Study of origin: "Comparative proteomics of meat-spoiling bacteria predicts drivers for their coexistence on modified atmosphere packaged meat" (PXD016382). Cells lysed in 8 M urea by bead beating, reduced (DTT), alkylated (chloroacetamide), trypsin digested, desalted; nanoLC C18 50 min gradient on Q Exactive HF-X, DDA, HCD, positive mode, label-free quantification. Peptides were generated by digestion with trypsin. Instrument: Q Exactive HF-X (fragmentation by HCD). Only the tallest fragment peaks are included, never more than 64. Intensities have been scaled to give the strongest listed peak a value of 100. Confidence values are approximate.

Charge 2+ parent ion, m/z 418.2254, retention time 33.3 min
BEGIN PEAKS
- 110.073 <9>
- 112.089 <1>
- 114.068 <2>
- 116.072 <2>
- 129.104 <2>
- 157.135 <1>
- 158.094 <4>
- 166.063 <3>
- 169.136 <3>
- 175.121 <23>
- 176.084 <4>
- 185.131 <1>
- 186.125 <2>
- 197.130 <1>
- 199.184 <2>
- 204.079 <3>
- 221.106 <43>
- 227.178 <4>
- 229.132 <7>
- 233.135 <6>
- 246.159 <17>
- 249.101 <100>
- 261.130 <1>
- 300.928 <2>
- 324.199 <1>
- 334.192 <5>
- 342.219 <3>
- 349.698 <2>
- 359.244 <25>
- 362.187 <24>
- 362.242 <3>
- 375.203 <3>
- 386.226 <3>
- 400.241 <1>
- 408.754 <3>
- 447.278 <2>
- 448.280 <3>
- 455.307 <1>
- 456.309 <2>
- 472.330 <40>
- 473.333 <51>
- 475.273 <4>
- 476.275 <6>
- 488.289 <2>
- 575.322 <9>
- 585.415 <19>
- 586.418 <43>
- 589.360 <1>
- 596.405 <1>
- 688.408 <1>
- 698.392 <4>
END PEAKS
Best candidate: M(ox)LSIAER, favoured; else M(ox)LSIEAR, outside chance
Peak annotations under the best match: 112.089 immonium R-17, 158.094 y(1)-17, 175.121 y(1), 197.130 b(2)-64, 233.135 a(2), 261.130 b(2), 375.203 y(3), 386.226 precursor-64^2+, 488.289 y(4), 575.322 y(5), 688.408 y(6)